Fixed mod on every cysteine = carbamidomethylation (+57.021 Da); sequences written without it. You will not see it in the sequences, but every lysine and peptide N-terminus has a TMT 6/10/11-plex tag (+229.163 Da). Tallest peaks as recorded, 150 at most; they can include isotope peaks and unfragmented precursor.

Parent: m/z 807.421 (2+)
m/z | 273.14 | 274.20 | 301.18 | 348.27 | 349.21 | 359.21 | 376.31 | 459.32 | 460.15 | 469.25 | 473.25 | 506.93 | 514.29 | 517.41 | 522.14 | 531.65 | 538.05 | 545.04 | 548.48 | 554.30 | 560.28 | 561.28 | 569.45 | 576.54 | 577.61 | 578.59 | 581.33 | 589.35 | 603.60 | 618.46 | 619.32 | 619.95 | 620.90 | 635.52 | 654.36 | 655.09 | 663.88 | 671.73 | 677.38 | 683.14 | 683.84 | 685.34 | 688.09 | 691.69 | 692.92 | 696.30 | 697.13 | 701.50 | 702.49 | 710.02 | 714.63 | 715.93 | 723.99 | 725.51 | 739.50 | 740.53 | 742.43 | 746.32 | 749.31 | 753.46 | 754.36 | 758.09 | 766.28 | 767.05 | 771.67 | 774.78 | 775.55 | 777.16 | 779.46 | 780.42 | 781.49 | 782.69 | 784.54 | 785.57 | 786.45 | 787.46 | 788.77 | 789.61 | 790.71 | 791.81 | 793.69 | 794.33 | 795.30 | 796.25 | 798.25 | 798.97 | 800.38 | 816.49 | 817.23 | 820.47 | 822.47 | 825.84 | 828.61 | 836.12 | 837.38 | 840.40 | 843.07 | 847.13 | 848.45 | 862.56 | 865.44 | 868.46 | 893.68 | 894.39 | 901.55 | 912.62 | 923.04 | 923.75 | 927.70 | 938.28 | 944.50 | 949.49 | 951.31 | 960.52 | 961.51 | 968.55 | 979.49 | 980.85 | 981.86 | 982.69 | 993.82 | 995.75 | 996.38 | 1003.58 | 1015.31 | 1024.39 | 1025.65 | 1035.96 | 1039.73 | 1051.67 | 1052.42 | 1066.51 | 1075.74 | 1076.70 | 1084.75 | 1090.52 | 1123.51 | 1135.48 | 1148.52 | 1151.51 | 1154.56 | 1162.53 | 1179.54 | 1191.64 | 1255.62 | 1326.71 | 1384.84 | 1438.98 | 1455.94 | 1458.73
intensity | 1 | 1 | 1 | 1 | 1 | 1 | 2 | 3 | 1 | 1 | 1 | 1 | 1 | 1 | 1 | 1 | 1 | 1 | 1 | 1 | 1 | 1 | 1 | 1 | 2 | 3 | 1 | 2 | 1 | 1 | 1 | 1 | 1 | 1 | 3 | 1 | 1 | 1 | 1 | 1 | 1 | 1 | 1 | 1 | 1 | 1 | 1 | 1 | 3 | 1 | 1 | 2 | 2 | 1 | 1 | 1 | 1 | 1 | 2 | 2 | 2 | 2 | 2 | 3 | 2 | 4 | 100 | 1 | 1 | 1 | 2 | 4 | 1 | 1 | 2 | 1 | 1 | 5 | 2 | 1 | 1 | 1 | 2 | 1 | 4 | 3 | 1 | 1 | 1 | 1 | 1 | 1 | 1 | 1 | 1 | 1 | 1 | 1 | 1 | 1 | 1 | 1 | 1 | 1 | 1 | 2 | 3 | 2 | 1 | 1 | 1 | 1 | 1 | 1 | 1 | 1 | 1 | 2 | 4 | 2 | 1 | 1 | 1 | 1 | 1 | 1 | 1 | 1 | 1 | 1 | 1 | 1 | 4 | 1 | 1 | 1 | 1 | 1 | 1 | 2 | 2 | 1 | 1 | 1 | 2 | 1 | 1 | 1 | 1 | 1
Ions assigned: 1255.62 y10, 702.49 b4
Call: ETELYNTVM(ox)LR - 90%
Matched intensity: 2%; Bond coverage: 2 of 10; Source protein: Activin receptor type-1 (ACVR1, Q04771); Position in protein: 248-258; Organism: Homo sapiens; Measured neutral mass: 1612.827 Da; Residues the ladder does not order: T2-L4, Y5-R11

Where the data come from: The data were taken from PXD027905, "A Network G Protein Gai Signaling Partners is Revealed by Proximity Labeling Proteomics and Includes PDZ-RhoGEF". The biological source of the sample is Homo sapiens. Digestion was done with trypsin. The spectra come from Orbitrap Fusion, and fragmentation was by CID. Fragment tolerance: 0.5 m/z.